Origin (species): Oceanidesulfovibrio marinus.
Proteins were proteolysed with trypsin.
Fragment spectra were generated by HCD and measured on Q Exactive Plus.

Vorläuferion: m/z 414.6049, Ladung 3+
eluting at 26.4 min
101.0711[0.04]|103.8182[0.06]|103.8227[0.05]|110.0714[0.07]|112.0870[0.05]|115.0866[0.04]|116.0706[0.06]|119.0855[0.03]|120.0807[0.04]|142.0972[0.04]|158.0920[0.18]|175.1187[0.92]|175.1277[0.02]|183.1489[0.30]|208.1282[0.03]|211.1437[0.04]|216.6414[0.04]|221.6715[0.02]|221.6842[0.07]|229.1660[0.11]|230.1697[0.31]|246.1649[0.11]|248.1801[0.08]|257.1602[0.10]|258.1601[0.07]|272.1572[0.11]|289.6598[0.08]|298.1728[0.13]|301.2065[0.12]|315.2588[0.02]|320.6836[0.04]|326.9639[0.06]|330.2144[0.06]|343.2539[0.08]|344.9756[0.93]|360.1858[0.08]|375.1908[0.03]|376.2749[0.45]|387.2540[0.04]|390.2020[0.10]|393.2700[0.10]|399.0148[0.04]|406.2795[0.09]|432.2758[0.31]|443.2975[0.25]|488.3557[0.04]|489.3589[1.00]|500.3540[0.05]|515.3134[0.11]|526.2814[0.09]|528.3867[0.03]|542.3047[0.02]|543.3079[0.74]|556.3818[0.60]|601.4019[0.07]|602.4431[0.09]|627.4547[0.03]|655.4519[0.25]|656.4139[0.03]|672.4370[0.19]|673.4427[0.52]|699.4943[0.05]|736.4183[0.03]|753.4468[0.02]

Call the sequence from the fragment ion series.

The neutral mass of the precursor (m/z 414.6049, 3+) is 1240.793 Da.

y-ion ladder, read starting at the C-terminus, from H2O plus a proton (19.018):
y1 376.2749: +357.2571 = K(+229.16)
y2 489.3589: +113.0840 = L/I
y3 602.4431: +113.0842 = L/I
y4 699.4943: +97.0512 = P
Subtract the last y ion from the whole peptide (MH+): 542.31 = residues not identified by this step

Take a proton (1.007) as the start and read the b series from the N-terminus:
b1 301.2065: +300.1992 = A with the terminal +229.16
b3 543.3079: +242.1014 = a gap that may be N + Q (this step gives no order)
b5 753.4468: +210.1389 = a gap that may be L/I + P (this step gives no order)
Step from the final b ion to the whole peptide (MH+ - H2O): 470.34 = a gap that may be K(+229.16) + L/I (this step gives no order)

These steps get as far as (tmt)-A{242.1014}PLLK(tmt), leaving the gaps open. Leu and Ile weigh the same, so both are written L.

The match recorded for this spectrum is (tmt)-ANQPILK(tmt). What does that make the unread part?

The gap of 242.1014 is NQ, calculated 242.102.
Whole peptide: calculated 1240.791 Da, measured 1240.793.

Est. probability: 0.99
Peak assignments:
376.2749  y1+
489.3589  y2+
602.4431  y3+
699.4943  y4+
301.2065  b1+
543.3079  b3+
753.4468  b5+
526.2814  b3-NH3+
736.4183  b5-NH3+
387.2540  a2+
515.3134  a3+
101.0711  imm. Q
230.1697  whole tag